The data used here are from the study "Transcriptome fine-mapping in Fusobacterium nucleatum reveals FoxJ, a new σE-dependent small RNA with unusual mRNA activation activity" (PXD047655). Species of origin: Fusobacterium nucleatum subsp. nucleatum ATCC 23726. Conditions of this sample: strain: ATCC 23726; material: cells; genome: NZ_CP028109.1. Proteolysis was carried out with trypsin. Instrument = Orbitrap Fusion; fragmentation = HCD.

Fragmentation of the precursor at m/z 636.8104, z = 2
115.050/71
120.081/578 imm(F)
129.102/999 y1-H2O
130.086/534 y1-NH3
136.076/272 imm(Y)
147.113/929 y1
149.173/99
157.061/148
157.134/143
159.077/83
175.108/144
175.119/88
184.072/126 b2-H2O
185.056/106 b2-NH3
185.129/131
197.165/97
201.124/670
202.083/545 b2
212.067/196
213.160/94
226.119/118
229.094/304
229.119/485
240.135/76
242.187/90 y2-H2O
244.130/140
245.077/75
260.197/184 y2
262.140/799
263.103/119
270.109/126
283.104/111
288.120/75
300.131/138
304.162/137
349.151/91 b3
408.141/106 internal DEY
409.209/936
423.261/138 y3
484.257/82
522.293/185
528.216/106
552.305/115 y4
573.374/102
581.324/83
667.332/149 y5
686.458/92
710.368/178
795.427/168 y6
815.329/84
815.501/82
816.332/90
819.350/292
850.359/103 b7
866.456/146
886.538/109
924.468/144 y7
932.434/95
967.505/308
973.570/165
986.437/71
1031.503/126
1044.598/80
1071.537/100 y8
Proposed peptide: SNFEKDEYLK [almost certain, 99%]
Modified residues: none | Chemical formula: C57H85N13O20 | Mass error: +2.2 ppm | Explained intensity: 40% | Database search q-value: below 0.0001 | From protein: Anthranilate synthase component 1 (pabB, D5RFM2) | Location: 184-193 | Species: Fusobacterium nucleatum | Observed mass: 1271.606 Da
Further peaks fit a co-eluting peptide: NNASAEIANLKK, 2+, precursor 636.85. Ions: 229.094 is b2, 300.131 is b3, 573.374 is y5, 686.458 is y6, 815.501 is y7, 886.538 is y8, 973.570 is y9